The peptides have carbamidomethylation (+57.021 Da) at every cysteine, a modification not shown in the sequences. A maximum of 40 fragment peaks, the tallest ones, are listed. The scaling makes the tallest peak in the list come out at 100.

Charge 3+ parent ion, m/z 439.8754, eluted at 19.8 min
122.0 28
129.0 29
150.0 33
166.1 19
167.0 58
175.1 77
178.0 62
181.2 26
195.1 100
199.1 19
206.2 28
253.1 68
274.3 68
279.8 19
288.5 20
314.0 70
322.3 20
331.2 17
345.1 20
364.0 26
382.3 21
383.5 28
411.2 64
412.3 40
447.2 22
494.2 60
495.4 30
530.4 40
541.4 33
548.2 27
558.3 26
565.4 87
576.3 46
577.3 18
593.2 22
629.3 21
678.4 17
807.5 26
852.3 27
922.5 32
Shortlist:
  GHHDELAM(ox)HVR (high, 99%)
Formula: C54H84N20O17S
Precursor mass error: -0.0 ppm
Matched intensity: 45%
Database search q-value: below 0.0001
Protein match: 3-oxoadipate enol-lactone hydrolase/4-carboxymuconolactone decarboxylase (MSMEI_2542, I7FBV6)
Residues: 74-84
Measured neutral mass: 1316.604 Da
What each peak is: y1 175.1; y2 274.3; y3 411.2; y3²⁺ 206.2; y4 558.3; y5 629.3; y8²⁺ 494.2; b2 195.1; b4 447.2; b5 576.3; b5²⁺ 288.5; b6²⁺ 345.1; b10³⁺ 382.3; a2 167.0; y4²⁺ or b5-H2O²⁺ 279.8; b5+i 577.3

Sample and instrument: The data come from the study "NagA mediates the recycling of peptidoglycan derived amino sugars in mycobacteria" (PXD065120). Origin (species): Mycolicibacterium smegmatis. Recorded for this sample: material: whole cells; medium: Middlebrook 7H9; time: mid-exponential phase (OD600 0.8); genotype: nagA deletion mutant. The digestion used trypsin. Analysis was carried out on Orbitrap Fusion. Low-resolution MS/MS; allow 0.5 m/z on fragment masses.